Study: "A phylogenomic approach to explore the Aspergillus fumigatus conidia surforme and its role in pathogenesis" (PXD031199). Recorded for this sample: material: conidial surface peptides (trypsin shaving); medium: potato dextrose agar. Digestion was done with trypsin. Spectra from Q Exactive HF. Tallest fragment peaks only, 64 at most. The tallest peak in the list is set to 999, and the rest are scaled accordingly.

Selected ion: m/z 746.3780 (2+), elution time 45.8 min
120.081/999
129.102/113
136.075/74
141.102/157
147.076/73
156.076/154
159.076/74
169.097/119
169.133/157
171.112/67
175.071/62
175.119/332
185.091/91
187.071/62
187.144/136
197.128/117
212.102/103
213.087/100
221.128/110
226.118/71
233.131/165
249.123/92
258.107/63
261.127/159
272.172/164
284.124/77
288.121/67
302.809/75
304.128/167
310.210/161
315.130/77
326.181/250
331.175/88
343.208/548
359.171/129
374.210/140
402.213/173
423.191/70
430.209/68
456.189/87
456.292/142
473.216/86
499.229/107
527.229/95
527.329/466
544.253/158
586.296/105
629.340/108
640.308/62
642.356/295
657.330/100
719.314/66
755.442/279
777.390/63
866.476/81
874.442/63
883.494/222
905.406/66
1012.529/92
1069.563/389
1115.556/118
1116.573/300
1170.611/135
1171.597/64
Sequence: SSFTGEQLDALPAR [confident]
Monoisotopic mass: 1490.7365 Da
Share of listed intensity explained: 55%
Bonds covered: 10 of 13
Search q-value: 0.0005
Protein: Methyltransferase psoC (psoC, Q4WB00)
Measured neutral mass: 1490.741 Da
Annotated peaks: {"175.119": "y1", "343.208": "y3", "456.292": "y4", "527.329": "y5", "642.356": "y6", "755.442": "y7", "883.494": "y8", "1069.563": "y10", "1170.611": "y11", "175.071": "b2", "423.191": "b4", "326.181": "y3-NH3", "866.476": "y8-NH3", "304.128": "b3-H2O", "147.076": "a2", "141.102": "int(PA-CO)", "159.076": "int(TG)", "169.097": "int(PA)", "187.071": "int(GE)", "221.128": "int(FT-CO)", "249.123": "int(FT)", "258.107": "int(EQ)", "288.121": "int(TGE)", "315.130": "int(GEQ)", "120.081": "imm. F"}